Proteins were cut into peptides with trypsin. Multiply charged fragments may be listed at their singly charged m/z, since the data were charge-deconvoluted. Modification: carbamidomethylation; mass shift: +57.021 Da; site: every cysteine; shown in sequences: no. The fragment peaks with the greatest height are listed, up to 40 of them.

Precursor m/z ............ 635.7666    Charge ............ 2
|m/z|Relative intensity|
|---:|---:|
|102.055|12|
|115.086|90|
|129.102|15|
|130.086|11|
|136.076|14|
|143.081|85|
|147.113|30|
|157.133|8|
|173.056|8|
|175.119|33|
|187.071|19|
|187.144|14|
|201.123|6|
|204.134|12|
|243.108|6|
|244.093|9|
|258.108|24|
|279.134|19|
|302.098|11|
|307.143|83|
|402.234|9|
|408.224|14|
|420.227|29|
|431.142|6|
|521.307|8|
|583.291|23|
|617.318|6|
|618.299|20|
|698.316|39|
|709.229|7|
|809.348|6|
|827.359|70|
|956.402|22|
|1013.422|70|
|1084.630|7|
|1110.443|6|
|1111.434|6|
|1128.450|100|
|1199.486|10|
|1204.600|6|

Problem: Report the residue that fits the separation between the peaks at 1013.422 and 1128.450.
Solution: Observed 115.028, residue mass 115.027, matched to aspartate (D).

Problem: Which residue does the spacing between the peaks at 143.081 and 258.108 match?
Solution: That is a gap of 115.027, so it matches aspartate (D) (residue mass 115.027).

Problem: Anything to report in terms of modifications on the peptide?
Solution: No, none.

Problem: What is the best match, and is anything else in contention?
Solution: AADGEEDYICK
Confidence: firm, 99%

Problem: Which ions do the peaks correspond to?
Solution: imm(E) (102.06), a2+ (115.09), y1-H2O+ (129.10), y1-NH3+ (130.09), imm(Y) (136.08), b2+ (143.08), y1+ (147.11), DG internal (173.06), AD internal (187.07), ADG internal (244.09), b3+ (258.11), DGE internal (302.10), y2+ (307.14), y3+ (420.23), DGEE internal (431.14), y4+ (583.29), y5+ (698.32), y6-H2O+ (809.35), y6+ (827.36), y7+ (956.40), y8+ (1013.42), y9-H2O+ (1110.44), y9-NH3+ (1111.43), y9+ (1128.45), y10+ (1199.49)

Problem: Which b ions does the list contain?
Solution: b2 and b3.

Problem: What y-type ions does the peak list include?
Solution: y1, y2, y3, y4, y5, y6, y7, y8, y9 and y10.